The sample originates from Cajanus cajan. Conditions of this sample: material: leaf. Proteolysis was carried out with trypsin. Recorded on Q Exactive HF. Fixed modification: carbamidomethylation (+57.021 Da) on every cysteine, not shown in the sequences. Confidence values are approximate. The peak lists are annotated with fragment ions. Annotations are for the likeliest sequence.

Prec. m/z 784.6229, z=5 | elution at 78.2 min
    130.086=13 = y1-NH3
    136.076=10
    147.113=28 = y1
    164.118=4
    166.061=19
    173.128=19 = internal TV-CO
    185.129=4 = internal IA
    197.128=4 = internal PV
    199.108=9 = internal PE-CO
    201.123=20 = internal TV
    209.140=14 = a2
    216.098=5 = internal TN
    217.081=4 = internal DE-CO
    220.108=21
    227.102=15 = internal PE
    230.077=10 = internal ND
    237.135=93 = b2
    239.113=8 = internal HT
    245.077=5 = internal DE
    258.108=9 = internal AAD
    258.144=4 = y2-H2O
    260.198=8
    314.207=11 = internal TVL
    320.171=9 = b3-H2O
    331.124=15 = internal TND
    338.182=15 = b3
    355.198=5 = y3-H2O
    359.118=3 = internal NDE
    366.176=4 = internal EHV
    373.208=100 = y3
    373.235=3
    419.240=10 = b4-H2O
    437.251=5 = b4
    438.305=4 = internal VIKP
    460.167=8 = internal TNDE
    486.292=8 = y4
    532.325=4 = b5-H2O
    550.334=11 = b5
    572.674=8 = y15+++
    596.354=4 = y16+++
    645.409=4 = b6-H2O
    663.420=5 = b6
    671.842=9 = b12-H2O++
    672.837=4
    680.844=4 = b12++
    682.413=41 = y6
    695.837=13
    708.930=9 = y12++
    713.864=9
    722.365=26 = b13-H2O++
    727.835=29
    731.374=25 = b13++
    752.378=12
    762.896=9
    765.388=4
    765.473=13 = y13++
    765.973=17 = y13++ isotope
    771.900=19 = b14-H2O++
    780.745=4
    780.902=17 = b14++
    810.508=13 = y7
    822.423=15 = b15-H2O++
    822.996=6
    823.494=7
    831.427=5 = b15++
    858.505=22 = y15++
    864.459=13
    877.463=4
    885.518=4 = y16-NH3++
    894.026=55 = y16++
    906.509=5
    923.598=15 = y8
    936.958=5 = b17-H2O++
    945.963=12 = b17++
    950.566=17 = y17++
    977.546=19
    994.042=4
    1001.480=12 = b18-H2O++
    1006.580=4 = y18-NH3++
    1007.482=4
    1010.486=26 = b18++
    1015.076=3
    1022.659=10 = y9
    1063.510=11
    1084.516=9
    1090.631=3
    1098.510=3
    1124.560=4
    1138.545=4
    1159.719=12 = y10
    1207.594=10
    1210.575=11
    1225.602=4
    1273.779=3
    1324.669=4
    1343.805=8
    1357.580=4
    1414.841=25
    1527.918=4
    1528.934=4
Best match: VHTVLISTQHDETVTNDEIAADLKEHVIKPVIPEK, probability 0.99
Monoisotopic mass: 3918.0738 Da
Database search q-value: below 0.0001
Protein's organism: Cajanus cajan
Neutral mass: 3918.078 Da